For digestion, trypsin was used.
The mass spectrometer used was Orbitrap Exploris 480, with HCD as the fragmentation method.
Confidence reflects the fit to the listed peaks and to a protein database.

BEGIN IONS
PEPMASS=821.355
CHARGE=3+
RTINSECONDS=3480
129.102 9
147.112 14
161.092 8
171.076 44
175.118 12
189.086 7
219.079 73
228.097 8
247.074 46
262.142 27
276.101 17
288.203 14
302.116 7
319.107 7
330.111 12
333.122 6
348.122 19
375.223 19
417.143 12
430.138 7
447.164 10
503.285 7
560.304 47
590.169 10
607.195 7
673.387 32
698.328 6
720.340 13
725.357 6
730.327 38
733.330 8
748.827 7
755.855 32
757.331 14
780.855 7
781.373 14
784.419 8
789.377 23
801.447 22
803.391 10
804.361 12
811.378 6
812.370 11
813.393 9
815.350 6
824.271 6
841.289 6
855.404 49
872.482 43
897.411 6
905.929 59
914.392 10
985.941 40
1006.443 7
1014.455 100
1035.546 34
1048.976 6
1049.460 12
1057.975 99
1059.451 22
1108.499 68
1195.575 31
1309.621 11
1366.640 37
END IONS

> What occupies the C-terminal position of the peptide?
The residue is arginine (R).

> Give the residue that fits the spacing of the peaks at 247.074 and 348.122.
Measured gap 101.048 versus residue mass 101.048: a match to threonine (T).

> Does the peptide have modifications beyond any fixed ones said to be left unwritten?
Yes, the peptide is modified: carbamidomethylation on C6 and carbamidomethylation on C11.

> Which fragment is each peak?
y1 175.118 | y2 288.203 | y11++ 720.340 | y12++ 755.855 | y14++ 855.404 | y15++ 905.929 | y16++ 985.941 | y17++ 1014.455 | y18++ 1057.975 | y19++ 1108.499 | b2 247.074 | b3 348.122 | y13-NH3++ 811.378 | y15-NH3++ 897.411 | y18-NH3++ 1049.460 | b3-H2O 330.111 | b4-H2O 417.143 | a2 219.079 | parent-H2O+++ 815.350 | internal TS-CO 161.092 | internal TS-H2O 171.076 | internal TS 189.086 | internal GC[+57.0215]T 319.107

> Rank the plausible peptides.
DMTSGC[+57.0215]TAQAC[+57.0215]NLRDNYSELR (very strong)
Another precursor seems to contribute: GAM[+15.9949]GNC[+57.0215]YAQLGQLDK/2 at m/z 821.36, with y1 147.112 | y2 262.142 | b3 276.101 | b4 333.122 | y3 375.223 | b5 447.164 | y4 503.285 | y5 560.304 | b6 607.195 | y6 673.387 | y7 801.447 | y8 872.482 | y9 1035.546 | y10 1195.575 | y11 1309.621 | y12 1366.640